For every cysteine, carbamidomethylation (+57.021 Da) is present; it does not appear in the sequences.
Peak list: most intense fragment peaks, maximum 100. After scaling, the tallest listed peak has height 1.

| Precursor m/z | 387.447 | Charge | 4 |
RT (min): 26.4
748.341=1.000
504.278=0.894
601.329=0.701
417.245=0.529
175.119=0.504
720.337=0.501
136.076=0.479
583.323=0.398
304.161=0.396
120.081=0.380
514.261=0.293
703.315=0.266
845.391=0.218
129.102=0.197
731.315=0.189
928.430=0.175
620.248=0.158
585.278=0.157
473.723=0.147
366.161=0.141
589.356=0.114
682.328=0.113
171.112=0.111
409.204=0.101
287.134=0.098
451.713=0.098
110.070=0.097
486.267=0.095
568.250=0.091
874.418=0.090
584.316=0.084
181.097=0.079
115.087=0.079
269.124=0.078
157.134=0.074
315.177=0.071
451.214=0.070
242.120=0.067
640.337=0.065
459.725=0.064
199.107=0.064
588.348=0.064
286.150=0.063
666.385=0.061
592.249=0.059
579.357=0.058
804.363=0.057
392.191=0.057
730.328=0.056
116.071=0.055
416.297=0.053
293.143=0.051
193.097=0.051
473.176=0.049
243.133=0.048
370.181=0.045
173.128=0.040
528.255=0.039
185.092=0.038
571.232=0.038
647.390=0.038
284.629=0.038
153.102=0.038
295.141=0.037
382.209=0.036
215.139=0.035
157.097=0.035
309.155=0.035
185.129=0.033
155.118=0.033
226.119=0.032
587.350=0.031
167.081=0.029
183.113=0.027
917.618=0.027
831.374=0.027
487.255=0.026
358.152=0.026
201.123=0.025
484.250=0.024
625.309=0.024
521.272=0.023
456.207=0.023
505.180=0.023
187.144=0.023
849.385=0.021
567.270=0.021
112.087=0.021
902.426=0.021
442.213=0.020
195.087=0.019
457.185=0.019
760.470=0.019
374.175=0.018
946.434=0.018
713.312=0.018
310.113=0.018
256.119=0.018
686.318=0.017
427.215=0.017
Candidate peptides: {"KFDHGYPTPSLER": "confident, 99%"}
Mods: none | Molecular formula: C70H103N19O21 | Calculated monoisotopic mass: 1545.7576 Da | Matched intensity: 67% | Cleavages seen: 9 of 12 | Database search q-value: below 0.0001 | Protein: Amine oxidase domain-containing protein (SMACR_02507, A0A8S8ZV60) | Protein's organism: Sordaria macrospora | Measured neutral mass: 1545.759 Da
Matched peaks: {"immonium H": 110.07, "immonium R-17": 112.09, "immonium F": 120.08, "immonium Y": 136.08, "internal PS-28": 157.10, "internal PS-18": 167.08, "internal PT-28": 171.11, "internal SL-28": 173.13, "y1": 175.12, "internal PT-18": 181.10, "internal SL-18": 183.11, "internal PS": 185.09, "internal HG": 195.09, "internal PT": 199.11, "internal SL": 201.12, "internal LE-28": 215.14, "internal LE": 243.13, "b4-17(2+)": 256.12, "b5-17(2+)": 284.63, "y2-18": 286.15, "y2-17": 287.13, "b5(2+)": 293.14, "y2": 304.16, "internal DHG": 310.11, "internal HGY": 358.15, "b6-17(2+)": 366.16, "y3": 417.25, "internal PSLE": 427.22, "internal FDHG": 457.19, "internal DHGY": 473.18, "b8(2+)": 473.72, "y4-18": 486.27, "y4-17": 487.26, "y4": 504.28, "b4": 528.26, "b5-18": 567.27, "b5-17": 568.25, "y5-18": 583.32, "b5": 585.28, "y5": 601.33, "b6-18": 730.33, "b6-17": 731.32, "b6": 748.34, "b7": 845.39, "b8-18": 928.43, "b8": 946.43}

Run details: Species sampled: Sordaria macrospora. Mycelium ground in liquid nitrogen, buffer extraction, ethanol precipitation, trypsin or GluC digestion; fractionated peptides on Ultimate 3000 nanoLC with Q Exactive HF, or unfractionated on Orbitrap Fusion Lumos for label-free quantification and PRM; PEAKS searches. Recorded for this sample: strain: R19027 (wild type); genotype: wild type; genome: PRJNA391581; material: mycelium; time: 7 days; medium: BMM liquid medium; method: trypsin digestion, pH 8. Protein digestion was performed with trypsin.